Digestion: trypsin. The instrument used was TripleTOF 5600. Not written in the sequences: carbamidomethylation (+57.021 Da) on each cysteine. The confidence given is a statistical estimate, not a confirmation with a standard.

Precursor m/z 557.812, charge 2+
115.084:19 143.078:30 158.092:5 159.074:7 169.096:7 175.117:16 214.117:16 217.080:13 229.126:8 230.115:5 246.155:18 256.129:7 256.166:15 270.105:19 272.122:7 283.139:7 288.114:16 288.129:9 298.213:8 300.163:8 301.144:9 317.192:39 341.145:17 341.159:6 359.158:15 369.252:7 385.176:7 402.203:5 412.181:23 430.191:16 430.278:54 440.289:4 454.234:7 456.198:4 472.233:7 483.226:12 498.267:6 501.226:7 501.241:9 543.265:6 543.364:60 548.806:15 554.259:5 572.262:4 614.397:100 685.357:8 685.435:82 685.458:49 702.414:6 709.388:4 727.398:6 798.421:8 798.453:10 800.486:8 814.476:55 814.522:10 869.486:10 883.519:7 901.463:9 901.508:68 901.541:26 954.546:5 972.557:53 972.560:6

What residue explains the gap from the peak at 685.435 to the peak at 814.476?
A gap of 129.041 fits glutamate (E), residue mass 129.043.

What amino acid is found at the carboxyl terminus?
Arginine, i.e. R.

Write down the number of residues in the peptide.
Residues: 12.

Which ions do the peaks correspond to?
y1 (175.12) | y2 (246.16) | y3 (317.19) | y4 (430.28) | y5 (543.36) | y6 (614.40) | y7 (685.44) | y8 (814.48) | y9 (901.51) | y10 (972.56) | b3 (214.12) | b5 (430.19) | b6 (501.23) | b7 (572.26) | b8 (685.36) | b9 (798.42) | b10 (869.49) | y1-NH3 (158.09) | y2-NH3 (229.13) | y3-NH3 (300.16) | y10-H2O (954.55) | b4-H2O (283.14) | b5-H2O (412.18) | b6-H2O (483.23) | b7-H2O (554.26) | p-H2O²⁺ (548.81) | SE internal (217.08) | AAS internal (230.12) | AAL internal (256.17) | EAA internal (272.12) | ALL internal (298.21)

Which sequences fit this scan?
  AAASEAALLAAR	almost certain, 99%